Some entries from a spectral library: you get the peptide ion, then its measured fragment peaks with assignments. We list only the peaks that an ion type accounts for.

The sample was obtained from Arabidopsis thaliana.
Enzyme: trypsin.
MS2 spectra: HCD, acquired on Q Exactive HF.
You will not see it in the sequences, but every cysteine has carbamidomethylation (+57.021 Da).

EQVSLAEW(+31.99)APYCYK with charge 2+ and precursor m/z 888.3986
102.056 ... 0.227 <a1>
129.103 ... 0.238 <y1-H2O>
130.087 ... 0.149 <y1-NH3>
136.076 ... 0.175 <immonium Y>
147.113 ... 0.222 <y1>
187.108 ... 0.110 <int(VS)>
201.088 ... 0.120 <int(AE)>
240.098 ... 1.000 <b2-H2O>
241.079 ... 0.165 <b2-NH3>
258.109 ... 0.873 <b2>
261.123 ... 0.116 <int(PY)>
310.176 ... 0.122 <y2>
339.166 ... 0.271 <b3-H2O>
357.176 ... 0.125 <b3>
419.156 ... 0.151 <int(AEW(+31.99))>
421.154 ... 0.319 <int(PYC)>
426.197 ... 0.255 <b4-H2O>
470.207 ... 0.444 <y3>
633.270 ... 0.108 <y4>
730.323 ... 0.912 <y5>
801.359 ... 0.215 <y6>
1019.434 ... 0.115 <y7>
1148.475 ... 0.166 <y8>
1219.509 ... 0.291 <y9>
ID confidence: 90%

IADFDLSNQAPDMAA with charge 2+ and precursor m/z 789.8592
101.071 ... 0.160 <immonium Q>
104.053 ... 0.733 <immonium M>
120.081 ... 0.188 <immonium F>
157.133 ... 0.290 <a2>
161.092 ... 0.550 <y2>
185.128 ... 0.377 <b2>
284.124 ... 0.481 <int(APD)>
292.133 ... 0.160 <y3>
300.154 ... 0.416 <b3>
330.142 ... 0.193 <int(SNQ)>
344.126 ... 1.000 <int(PDM)>
378.128 ... 0.321 <int(DFD)>
401.178 ... 0.273 <int(SNQA)>
415.163 ... 0.613 <int(APDM)>
449.163 ... 0.281 <int(ADFD)>
486.200 ... 0.165 <y5-H2O>
504.211 ... 0.693 <y5>
562.250 ... 0.543 <b5>
675.333 ... 0.181 <b6>
1004.464 ... 0.216 <b9>
1058.475 ... 0.151 <b10-NH3>
1075.502 ... 0.185 <b10>
ID confidence: 99%

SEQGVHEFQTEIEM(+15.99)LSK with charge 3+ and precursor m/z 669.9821
101.071 ... 0.586 <immonium Q>
102.055 ... 0.310 <immonium E>
110.072 ... 0.716 <immonium H>
120.081 ... 0.434 <immonium F>
129.102 ... 0.437 <y1-H2O>
130.086 ... 0.163 <y1-NH3>
147.113 ... 0.272 <y1>
189.087 ... 1.000 <a2>
217.081 ... 0.672 <b2>
234.146 ... 0.351 <y2>
267.107 ... 0.189 <int(HE)>
347.230 ... 0.177 <y3>
423.198 ... 0.141 <int(GVHE)>
430.264 ... 0.134 <y4-CH4SO>
494.262 ... 0.195 <y4>
559.307 ... 0.135 <y5-CH4SO>
623.308 ... 0.272 <y5>
736.390 ... 0.341 <y6>
767.324 ... 0.128 <b7>
847.407 ... 0.137 <y7-H2O>
865.426 ... 0.115 <y7>
887.918 ... 0.125 <b15^2>
902.485 ... 0.168 <y8-CH4SO>
966.473 ... 0.155 <y8>
ID confidence: 99%

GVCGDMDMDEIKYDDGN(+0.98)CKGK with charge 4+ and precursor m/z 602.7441
104.053 ... 0.184 <immonium M>
129.103 ... 1.000 <a2>
133.043 ... 0.337 <immonium C(cam)>
136.076 ... 0.062 <immonium Y>
147.113 ... 0.047 <y1>
157.098 ... 0.109 <b2>
190.065 ... 0.044 <int(CG-CO)>
204.135 ... 0.077 <y2>
218.060 ... 0.065 <int(CG)>
219.080 ... 0.084 <int(DM-CO)>
245.078 ... 0.051 <int(DE)>
246.634 ... 0.042 <y4^2>
247.075 ... 0.097 <int(DM)>
332.230 ... 0.041 <y3>
332.659 ... 0.051 <y6^2>
333.086 ... 0.176 <int(CGD)>
362.101 ... 0.063 <int(DMD)>
491.142 ... 0.055 <int(DMDE)>
492.261 ... 0.079 <y4>
593.264 ... 0.042 <y10^2>
664.312 ... 0.083 <y6>
705.326 ... 0.037 <y12-H2O^2>
771.840 ... 0.056 <y13^2>
779.330 ... 0.059 <y7>
837.361 ... 0.059 <y14^2>
894.360 ... 0.071 <y8>
894.873 ... 0.058 <y15^2>
895.370 ... 0.117 <y15^2 iso1>
1057.425 ... 0.132 <y9>
1185.509 ... 0.044 <y10>
1186.520 ... 0.045 <y10 iso1>
ID confidence: 98%